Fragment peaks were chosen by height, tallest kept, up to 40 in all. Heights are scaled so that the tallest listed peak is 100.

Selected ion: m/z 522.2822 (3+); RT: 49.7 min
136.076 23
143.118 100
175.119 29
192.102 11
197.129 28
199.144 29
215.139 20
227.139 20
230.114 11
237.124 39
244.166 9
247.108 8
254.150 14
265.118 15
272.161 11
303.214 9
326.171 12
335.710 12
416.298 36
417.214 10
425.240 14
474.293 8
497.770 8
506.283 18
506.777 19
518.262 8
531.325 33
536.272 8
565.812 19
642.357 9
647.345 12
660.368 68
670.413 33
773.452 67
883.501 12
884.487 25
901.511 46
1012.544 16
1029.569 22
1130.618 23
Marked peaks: imm Y 136.076; a1 143.118; y1 175.119; int TQ 230.114; int TY-CO 237.124; a2 244.166; int TY-H2O 247.108; b2-H2O 254.150; int TY 265.118; b2 272.161; y2 303.214; y3 416.298; b3-H2O 417.214; y8-H2O²⁺ 506.283; y8-NH3²⁺ 506.777; b4-H2O 518.262; y4 531.325; b4 536.272; y9²⁺ 565.812; y5-H2O 642.357; y10²⁺ 647.345; y5 660.368; y6 773.452; y7-H2O 883.501; y7-NH3 884.487; y7 901.511; y8-NH3 1012.544; y8 1029.569; y9 1130.618
Peptide call: (+57.02)-LTYTQQLEDLKR - favoured, 75%
Observed mass: 1563.825 Da

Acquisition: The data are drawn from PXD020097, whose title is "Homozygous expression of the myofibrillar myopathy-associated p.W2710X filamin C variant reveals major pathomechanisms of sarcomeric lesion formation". Sample species: Mus musculus. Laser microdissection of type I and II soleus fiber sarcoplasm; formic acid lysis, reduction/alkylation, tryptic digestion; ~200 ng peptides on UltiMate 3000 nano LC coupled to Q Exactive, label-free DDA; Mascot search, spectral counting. Digestion of the proteins employed trypsin. Spectrometer: Q Exactive.